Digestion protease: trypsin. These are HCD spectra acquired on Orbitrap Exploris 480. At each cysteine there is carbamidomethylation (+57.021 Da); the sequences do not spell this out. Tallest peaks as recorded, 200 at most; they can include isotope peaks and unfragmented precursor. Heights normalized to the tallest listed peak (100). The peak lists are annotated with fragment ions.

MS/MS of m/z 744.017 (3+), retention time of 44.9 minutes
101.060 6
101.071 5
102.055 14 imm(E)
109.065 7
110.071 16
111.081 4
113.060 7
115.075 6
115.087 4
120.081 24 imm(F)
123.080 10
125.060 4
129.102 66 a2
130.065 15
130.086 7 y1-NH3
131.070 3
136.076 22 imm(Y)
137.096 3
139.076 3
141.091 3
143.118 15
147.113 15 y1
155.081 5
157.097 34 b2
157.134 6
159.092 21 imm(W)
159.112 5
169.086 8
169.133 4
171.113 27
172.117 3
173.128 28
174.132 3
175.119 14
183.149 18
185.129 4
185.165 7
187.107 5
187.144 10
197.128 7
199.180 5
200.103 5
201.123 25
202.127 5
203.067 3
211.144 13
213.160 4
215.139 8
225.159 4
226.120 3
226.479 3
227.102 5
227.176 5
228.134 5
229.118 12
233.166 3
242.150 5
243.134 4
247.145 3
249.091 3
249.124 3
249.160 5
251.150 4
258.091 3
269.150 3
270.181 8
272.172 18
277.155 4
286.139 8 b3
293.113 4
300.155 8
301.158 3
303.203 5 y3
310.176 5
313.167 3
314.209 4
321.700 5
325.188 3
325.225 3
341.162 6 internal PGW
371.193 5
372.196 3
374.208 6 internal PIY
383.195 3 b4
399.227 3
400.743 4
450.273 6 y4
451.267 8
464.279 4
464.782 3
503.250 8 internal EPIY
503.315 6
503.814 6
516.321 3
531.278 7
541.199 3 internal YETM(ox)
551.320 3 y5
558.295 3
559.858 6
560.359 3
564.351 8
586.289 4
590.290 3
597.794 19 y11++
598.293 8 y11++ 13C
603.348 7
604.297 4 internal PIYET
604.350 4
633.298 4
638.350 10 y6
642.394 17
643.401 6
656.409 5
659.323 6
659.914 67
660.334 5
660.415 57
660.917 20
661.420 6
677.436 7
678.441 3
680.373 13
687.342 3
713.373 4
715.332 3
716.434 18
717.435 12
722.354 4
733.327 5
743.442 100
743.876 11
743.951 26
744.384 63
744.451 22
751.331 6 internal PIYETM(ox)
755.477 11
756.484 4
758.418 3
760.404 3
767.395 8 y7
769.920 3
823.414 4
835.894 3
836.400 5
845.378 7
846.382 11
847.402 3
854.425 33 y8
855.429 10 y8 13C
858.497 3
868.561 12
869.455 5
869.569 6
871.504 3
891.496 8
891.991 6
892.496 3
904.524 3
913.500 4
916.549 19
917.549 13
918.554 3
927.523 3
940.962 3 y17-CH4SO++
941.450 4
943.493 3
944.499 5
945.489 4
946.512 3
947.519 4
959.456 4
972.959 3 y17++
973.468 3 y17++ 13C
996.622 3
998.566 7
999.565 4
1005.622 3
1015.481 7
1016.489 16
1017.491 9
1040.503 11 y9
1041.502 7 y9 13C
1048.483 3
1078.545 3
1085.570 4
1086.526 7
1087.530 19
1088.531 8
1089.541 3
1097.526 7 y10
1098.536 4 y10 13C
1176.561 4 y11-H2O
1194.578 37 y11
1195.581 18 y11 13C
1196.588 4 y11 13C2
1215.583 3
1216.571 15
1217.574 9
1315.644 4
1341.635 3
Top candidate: GVEPIYETM(ox)PGWSESTFGVK (99%)
Modifications: oxidation on M9
Bonds covered: 13 of 19
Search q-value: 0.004
Observed mass: 2229.029 Da
Stretches of unproven order: G1-V2, I5-M9, G18-V19